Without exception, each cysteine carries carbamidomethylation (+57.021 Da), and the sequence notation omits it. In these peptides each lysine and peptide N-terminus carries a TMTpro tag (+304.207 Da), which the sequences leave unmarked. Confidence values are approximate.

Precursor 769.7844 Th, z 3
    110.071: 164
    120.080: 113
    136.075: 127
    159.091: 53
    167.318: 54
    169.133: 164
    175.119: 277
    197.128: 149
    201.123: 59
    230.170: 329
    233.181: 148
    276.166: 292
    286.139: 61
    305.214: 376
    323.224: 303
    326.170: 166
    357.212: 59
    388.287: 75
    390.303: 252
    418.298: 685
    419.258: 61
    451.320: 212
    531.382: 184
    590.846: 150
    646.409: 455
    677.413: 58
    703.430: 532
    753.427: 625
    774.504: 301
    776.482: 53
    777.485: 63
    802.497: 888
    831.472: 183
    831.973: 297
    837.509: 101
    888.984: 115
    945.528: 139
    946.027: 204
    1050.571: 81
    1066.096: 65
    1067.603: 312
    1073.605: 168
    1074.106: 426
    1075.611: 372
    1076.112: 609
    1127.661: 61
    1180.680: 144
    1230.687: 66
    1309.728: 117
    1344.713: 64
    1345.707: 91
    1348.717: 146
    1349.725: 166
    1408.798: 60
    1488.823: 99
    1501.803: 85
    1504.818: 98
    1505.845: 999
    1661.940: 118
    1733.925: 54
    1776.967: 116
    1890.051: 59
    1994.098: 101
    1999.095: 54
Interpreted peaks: {"y1": 175.119, "y2": 276.166, "y4": 837.509, "y4(2+)": 419.258, "y6": 1067.603, "y7": 1180.680, "y7(2+)": 590.846, "y8": 1309.728, "y9": 1408.798, "y10": 1505.845, "y10(2+)": 753.427, "y12": 1661.940, "y12(2+)": 831.472, "y13": 1776.967, "y13(2+)": 888.984, "y14": 1890.051, "y14(2+)": 945.528, "b1": 418.298, "b2": 531.382, "b3": 646.409, "b4": 703.430, "b5": 802.497, "b8": 1127.661, "y6-NH3": 1050.571, "y10-NH3": 1488.823, "a1": 390.303, "a5": 774.504, "int. VP-CO": 169.133, "int. VP": 197.128, "int. IDG": 286.139, "int. PVE": 326.170, "int. ITEK": 776.482, "tag ion": 305.214, "y12(2+) 13C": 831.973, "y14(2+) 13C": 946.027}
Rank 1: IIDGVPVEITEKETR (0.99)
Mods: only the fixed ones; Formula: C90[13C]14H177N21[15N]4O32; Theoretical neutral mass: 2306.3343 Da; Precursor error: -1.2 ppm; Explained intensity: 67%; Protein: Periostin (POSTN, Q15063); Residues: 736-750; Neutral mass: 2306.331 Da

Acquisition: This one is from Homo sapiens. Digestion: trypsin. MS instrument: Orbitrap Exploris 480 | fragmentation: HCD.